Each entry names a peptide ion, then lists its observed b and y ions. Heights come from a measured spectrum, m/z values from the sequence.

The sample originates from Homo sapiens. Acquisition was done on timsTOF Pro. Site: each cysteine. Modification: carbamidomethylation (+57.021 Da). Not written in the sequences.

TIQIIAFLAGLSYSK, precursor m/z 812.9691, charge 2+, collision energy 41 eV
343.198[100] b3
456.282[55] b4
569.366[67] b5
640.403[37] b6
985.535[13] y9
1056.572[11] y10
1169.656[14] y11
1282.741[3] y12

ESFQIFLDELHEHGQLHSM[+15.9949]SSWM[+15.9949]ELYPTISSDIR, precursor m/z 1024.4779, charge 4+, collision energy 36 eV
288.203[75] y2
444.743[100] y8²⁺
490.262[55] y4
492.209[67] b4
526.275[83] y9²⁺
577.294[83] y5
582.817[57] y10²⁺
605.293[92] b5
647.338[35] y11²⁺
690.378[36] y6
720.856[45] y12²⁺
752.361[32] b6
791.426[30] y7
888.479[82] y8
962.465[20] b16²⁺
974.445[20] y16²⁺
980.472[40] b8
1017.961[10] y17²⁺
1051.542[94] y9
1074.511[21] b18²⁺
1086.490[63] y18²⁺
1109.515[21] b9
1164.626[39] y10
1207.062[11] y20²⁺
1235.061[82] b21²⁺
1235.573[27] y21²⁺
1401.618[43] b23²⁺
1522.681[46] b25²⁺
1604.213[41] b26²⁺

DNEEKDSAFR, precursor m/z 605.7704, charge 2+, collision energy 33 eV
230.077[34] b2
359.120[81] b3
393.224[63] y3
480.257[100] y4
595.283[100] y5
723.378[58] y6
731.284[55] b6
818.316[8] b7
852.421[30] y7
889.353[38] b8
981.464[27] y8
1036.422[8] b9

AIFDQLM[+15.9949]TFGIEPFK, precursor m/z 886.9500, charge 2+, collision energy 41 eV
294.181[38] y2
332.197[50] b3
391.234[100] y3
447.224[70] b4
520.277[39] y4
575.282[46] b5
633.361[23] y5
688.366[48] b6
690.382[60] y6
835.402[5] b7
837.451[32] y7
936.450[28] b8
938.498[43] y8
1083.518[13] b9
1085.534[34] y9
1140.539[19] b10
1198.618[20] y10
1253.624[23] b11
1326.676[18] y11
1441.703[21] y12

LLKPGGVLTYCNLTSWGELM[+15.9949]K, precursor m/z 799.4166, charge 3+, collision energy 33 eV
227.175[42] b2
294.148[25] y2
355.270[48] b3
407.232[27] y3
433.707[63] y7²⁺
484.231[35] y8²⁺
509.345[29] b5
536.275[49] y4
593.296[91] y5
597.795[23] y10²⁺
658.855[75] b12²⁺
665.434[62] b7
677.810[75] y11²⁺
715.397[57] b13²⁺
765.921[70] b14²⁺
778.519[26] b8
779.376[54] y6
809.437[43] b15²⁺
866.408[28] y7
879.566[12] b9
930.987[71] b17²⁺
967.455[100] y8
972.963[35] y17²⁺
995.509[29] b18²⁺
1021.490[33] y18²⁺
1042.630[45] b10
1080.539[10] y9
1194.582[56] y10
1202.660[22] b11
1316.703[28] b12
1429.787[40] b13

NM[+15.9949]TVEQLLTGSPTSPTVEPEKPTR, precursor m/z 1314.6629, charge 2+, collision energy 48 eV
373.219[48] y3
501.314[73] y4
591.244[15] b5
630.357[100] y5
727.410[29] y6
832.387[35] b7
856.452[65] y7
945.471[28] b8
1190.572[15] b11
1582.807[16] y15
1683.855[31] y16

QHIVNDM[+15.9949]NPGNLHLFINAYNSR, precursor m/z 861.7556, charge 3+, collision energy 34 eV
266.125[68] b2
379.209[55] b3
478.277[48] b4
539.257[17] y4
610.294[58] y5
617.820[100] y10²⁺
674.362[50] y11²⁺
675.317[88] b12²⁺
707.347[42] b6
724.337[31] y6
731.383[30] y12²⁺
743.846[36] b13²⁺
800.388[64] b14²⁺
808.421[70] y14²⁺
837.421[41] y7
854.383[9] b7
865.442[30] y15²⁺
873.923[8] b15²⁺
930.465[39] b16²⁺
938.960[24] y16²⁺
968.425[20] b8
984.490[46] y8
996.473[52] y17²⁺
1053.495[57] y18²⁺
1097.574[20] y9
1103.029[36] y19²⁺
1104.536[58] b19²⁺
1159.571[48] y20²⁺
1234.633[8] y10

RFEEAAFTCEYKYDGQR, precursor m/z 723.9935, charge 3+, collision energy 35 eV
304.177[33] b2
317.153[92] b5²⁺
319.648[52] y5²⁺
352.672[46] b6²⁺
360.199[30] y3
383.696[52] y6²⁺
426.206[58] b7²⁺
433.219[34] b3
465.227[62] y7²⁺
475.226[51] y4
476.730[62] b8²⁺
529.749[46] y8²⁺
562.262[17] b4
609.764[35] y9²⁺
621.266[33] b10²⁺
633.299[32] b5
638.289[90] y5
660.288[41] y10²⁺
702.798[35] b11²⁺
704.336[100] b6
733.822[52] y11²⁺
766.384[37] y6
769.341[41] y12²⁺
848.377[36] b13²⁺
851.405[52] b7
905.891[32] b14²⁺
929.448[35] y7
952.452[31] b8
1058.490[33] y8
1218.521[27] y9
1241.526[16] b10
1319.568[19] y10

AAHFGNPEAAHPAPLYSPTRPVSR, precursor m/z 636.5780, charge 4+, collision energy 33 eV
280.140[28] b3
448.206[16] b9²⁺
458.272[11] y4
552.255[30] b11²⁺
598.273[33] b6
636.299[38] b13²⁺
636.857[29] y11²⁺
720.902[100] y13²⁺
741.368[11] b15²⁺
789.431[27] y14²⁺
812.474[17] y7
824.369[10] b8
824.950[27] y15²⁺
860.468[24] y16²⁺
895.406[9] b9
924.989[16] y17²⁺
966.443[10] b10
973.516[33] y18²⁺
1103.502[14] b11

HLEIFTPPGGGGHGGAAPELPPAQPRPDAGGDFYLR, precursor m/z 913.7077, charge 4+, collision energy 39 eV
251.150[56] b2
380.193[27] b3
493.277[96] b4
598.335[71] y4
640.345[50] b5
679.336[77] b14²⁺
682.341[80] y12²⁺
707.847[77] b15²⁺
741.393[65] b6
743.365[100] b16²⁺
778.884[18] b17²⁺
878.942[85] y16²⁺
891.932[49] b19²⁺
898.442[62] y8
948.474[75] b20²⁺
1048.532[59] y19²⁺
1049.542[14] b10
1084.050[61] y20²⁺
1176.590[90] y23²⁺
1273.630[30] y25²⁺

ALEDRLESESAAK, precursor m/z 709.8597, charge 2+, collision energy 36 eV
314.171[11] b3
376.219[60] y4
585.299[13] b5
592.294[43] y6
721.336[25] y7
827.426[70] b7
834.420[100] y8
914.458[13] b8
1043.500[24] b9
1201.570[53] b11
1272.607[54] b12

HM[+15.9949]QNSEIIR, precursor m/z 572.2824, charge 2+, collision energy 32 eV
285.102[55] b2
288.203[41] y2
401.287[12] y3
413.160[11] b3
527.203[12] b4
530.330[14] y4
614.235[10] b5
617.362[15] y5
731.405[34] y6
743.278[28] b6
856.362[26] b7
859.463[100] y7
969.446[10] b8
1006.499[20] y8

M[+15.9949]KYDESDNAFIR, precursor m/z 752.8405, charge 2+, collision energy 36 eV
276.138[100] b2
288.203[54] y2
435.271[59] y3
439.201[18] b3
506.309[30] y4
554.228[42] b4
620.352[68] y5
683.271[15] b5
735.378[48] y6
822.410[30] y7
885.329[34] b7
951.453[42] y8
1066.480[39] y9
1229.543[44] y10

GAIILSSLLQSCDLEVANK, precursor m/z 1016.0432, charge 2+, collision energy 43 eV
242.150[32] b3
261.156[47] y2
332.193[87] y3
355.234[100] b4
431.261[53] y4
468.318[52] b5
555.350[75] b6
560.304[54] y5
642.382[40] b7
673.388[15] y6
755.466[70] b8
788.415[24] y7
868.550[35] b9
948.445[18] y8
996.609[12] b10
1035.478[52] y9
1083.641[31] b11
1163.536[45] y10
1276.620[23] y11
1389.704[15] y12
1563.768[6] y14
1676.852[8] y15